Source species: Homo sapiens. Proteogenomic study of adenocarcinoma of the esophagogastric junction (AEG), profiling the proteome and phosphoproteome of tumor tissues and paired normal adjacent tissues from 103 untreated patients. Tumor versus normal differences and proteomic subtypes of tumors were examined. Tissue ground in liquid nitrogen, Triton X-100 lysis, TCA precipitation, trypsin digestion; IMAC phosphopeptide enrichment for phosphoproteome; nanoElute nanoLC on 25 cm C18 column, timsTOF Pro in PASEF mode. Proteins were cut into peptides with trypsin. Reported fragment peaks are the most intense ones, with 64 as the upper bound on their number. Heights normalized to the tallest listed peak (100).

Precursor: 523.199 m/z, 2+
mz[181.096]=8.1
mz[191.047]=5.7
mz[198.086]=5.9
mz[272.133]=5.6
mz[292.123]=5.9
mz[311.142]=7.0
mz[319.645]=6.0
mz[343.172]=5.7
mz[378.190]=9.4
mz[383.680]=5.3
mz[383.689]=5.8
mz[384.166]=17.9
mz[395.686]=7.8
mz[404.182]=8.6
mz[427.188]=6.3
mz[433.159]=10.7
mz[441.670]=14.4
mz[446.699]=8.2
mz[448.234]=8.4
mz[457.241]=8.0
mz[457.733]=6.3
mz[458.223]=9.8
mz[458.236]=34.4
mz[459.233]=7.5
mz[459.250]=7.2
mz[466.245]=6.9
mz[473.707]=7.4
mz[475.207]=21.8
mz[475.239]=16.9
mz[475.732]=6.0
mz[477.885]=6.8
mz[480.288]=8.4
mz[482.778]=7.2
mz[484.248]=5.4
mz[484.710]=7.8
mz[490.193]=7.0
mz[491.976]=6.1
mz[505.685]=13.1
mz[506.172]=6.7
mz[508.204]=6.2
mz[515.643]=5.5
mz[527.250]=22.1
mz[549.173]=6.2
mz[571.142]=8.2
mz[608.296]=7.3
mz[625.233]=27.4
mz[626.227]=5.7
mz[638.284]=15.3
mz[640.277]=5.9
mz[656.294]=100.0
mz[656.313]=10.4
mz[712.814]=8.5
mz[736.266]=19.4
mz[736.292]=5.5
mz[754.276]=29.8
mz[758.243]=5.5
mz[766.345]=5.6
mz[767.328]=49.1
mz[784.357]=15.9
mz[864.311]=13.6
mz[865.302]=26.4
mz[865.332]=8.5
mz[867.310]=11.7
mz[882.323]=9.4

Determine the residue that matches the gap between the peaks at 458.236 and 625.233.
The residue matching the gap of 166.997 is serine (S) with phosphorylation, residue mass 166.998.

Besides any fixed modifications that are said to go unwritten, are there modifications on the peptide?
Yes. To report: phosphorylation on S4.

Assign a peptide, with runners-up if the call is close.
  YQES[Phospho]PEGR | 0.99

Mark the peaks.
458.236 is y(4) | 625.233 is y(5) | 754.276 is y(6) | 441.670 is y(7)²⁺ | 343.172 is y(3)-H2O | 656.294 is y(6)-H3PO4 | 736.266 is y(6)-H2O | 784.357 is y(7)-H3PO4 | 865.302 is y(7)-NH3 | 433.159 is y(7)-NH3²⁺ | 490.193 is b(4)-H3PO4 | 571.142 is b(4)-NH3